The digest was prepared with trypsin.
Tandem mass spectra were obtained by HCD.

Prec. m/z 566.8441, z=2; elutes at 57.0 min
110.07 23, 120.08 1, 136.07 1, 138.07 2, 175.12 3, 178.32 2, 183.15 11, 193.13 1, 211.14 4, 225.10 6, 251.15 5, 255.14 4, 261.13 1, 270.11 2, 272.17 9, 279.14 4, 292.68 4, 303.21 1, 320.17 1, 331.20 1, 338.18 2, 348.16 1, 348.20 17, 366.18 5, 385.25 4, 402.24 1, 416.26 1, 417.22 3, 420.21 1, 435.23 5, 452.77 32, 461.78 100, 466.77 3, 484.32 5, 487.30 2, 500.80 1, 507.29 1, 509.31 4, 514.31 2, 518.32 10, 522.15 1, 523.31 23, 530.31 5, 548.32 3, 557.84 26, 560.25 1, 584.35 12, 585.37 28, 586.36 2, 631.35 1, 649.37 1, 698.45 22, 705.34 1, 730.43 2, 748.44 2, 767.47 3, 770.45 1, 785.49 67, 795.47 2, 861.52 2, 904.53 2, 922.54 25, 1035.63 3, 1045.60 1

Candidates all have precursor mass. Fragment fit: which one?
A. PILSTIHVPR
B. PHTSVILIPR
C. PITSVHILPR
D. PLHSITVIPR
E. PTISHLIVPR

Chosen: D (PLHSITVIPR). Matched ions (b and y): 8 for A, 7 for B, 10 for C, 18 for D and 7 for E.

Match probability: 0.99
Identified fragments: H immonium (110.07); y1 (175.12); a2 (183.15); b2-H2O (193.13); b2 (211.14); internal HS (225.10); internal LH (251.15); y2-NH3 (255.14); y2 (272.17); internal LHS-H2O (320.17); internal LHS (338.18); b3 (348.20); y3 (385.25); b4-H2O (417.22); b4 (435.23); y8-H2O++ (452.77); y8++ (461.78); y4 (484.32); y9-H2O++ (509.31); y9++ (518.32); b5-H2O (530.31); b5 (548.32); precursor-H2O++ (557.84); y5 (585.37); b6-H2O (631.35); b6 (649.37); y6 (698.45); b7-H2O (730.43); b7 (748.44); y7-H2O (767.47); y7 (785.49); b8 (861.52); y8-H2O (904.53); y8 (922.54); y9 (1035.63)